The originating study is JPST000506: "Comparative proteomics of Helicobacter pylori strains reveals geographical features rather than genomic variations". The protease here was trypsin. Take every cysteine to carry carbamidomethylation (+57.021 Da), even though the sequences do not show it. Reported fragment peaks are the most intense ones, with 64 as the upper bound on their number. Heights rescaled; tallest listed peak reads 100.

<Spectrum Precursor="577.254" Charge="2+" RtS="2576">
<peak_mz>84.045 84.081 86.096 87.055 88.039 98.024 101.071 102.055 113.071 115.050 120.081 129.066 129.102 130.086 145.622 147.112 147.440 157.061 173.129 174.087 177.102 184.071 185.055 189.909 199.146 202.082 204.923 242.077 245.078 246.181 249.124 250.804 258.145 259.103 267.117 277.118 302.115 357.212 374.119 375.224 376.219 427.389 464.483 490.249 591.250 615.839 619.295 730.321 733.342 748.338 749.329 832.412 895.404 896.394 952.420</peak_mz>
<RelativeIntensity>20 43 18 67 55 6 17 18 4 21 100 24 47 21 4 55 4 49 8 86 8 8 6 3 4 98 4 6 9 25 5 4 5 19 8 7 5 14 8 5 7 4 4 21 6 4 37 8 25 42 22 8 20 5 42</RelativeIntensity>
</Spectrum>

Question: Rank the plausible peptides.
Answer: NSGFEEDEVK [99%]

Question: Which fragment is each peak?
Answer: [(84.045, "immonium E-18"), (84.081, "immonium K-17"), (87.055, "a1"), (88.039, "immonium D"), (102.055, "immonium E"), (120.081, "immonium F"), (129.102, "y1-18"), (130.086, "y1-17"), (147.112, "y1"), (174.087, "a2"), (184.071, "b2-18"), (185.055, "b2-17"), (202.082, "b2"), (242.077, "b3-17"), (245.078, "internal-ED"), (246.181, "y2"), (249.124, "internal-FE-28"), (259.103, "b3"), (277.118, "internal-FE"), (357.212, "y3-18"), (374.119, "internal-EED"), (375.224, "y3"), (490.249, "y4"), (619.295, "y5"), (730.321, "y6-18"), (748.338, "y6"), (895.404, "y7"), (952.420, "y8")]

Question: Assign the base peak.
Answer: What appears at m/z 120.081 is immonium F, namely the immonium ion of phenylalanine.

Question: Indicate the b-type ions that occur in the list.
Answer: b2 and b3.

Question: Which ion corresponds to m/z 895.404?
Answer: At m/z 895.404: y7, corresponding to the last 7 residues (FEEDEVK), charge 1+.